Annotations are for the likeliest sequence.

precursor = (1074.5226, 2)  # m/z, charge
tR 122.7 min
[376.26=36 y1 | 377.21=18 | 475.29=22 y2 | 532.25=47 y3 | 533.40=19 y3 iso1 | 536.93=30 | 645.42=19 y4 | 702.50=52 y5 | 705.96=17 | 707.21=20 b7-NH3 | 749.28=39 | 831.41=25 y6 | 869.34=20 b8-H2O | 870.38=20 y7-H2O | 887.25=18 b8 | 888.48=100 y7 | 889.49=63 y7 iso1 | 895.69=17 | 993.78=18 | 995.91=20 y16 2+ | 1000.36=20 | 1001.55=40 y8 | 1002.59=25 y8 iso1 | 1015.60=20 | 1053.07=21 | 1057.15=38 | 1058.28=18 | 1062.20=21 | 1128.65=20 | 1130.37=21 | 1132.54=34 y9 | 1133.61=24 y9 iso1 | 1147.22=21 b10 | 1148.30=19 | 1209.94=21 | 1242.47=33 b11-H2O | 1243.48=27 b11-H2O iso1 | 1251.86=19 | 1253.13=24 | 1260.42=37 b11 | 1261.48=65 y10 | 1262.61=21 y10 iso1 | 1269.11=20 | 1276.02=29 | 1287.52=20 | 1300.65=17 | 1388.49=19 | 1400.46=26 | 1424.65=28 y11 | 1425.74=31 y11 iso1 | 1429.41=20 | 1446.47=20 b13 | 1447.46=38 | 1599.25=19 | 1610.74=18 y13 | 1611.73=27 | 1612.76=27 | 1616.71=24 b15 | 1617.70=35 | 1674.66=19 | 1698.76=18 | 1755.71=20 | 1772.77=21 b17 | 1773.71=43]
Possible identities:
  TGYESGEYEMLGEGLGVK[+229.1629] (0.99)
Chemical formula: C91[13C]4H147N20[15N]O33S
Theoretical neutral mass: 2147.0295 Da
Precursor mass error: +0.5 ppm
Protein's organism: Homo sapiens
Residues whose order the peaks leave open: T1-G2, Y3-S5, G6-E7

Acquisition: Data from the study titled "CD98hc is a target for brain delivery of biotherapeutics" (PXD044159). Organism(s): Homo sapiens. Enzyme used for proteolysis: trypsin. Which instrument and fragmentation? Orbitrap Fusion and CID. Fragment masses are of low resolution, good to about 0.5 m/z.